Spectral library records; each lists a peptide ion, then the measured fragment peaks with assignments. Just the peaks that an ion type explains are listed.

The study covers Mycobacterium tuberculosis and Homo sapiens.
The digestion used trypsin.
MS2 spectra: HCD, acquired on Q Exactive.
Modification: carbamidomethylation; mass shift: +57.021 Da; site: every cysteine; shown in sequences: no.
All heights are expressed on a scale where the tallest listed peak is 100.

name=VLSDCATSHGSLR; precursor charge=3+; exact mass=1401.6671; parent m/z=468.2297
mz, I(rel), assignment
828.431, 34, y8
757.392, 47, y7
656.346, 49, y6
595.764, 24, y11 2+
569.313, 31, y5
494.733, 23, y9 2+
432.255, 41, y4
213.159, 21, b2
185.165, 100, a2
175.119, 78, y1
133.043, 81, Imm-C(cam)
110.071, 42, Imm-H
Assignment confidence: very high, 99%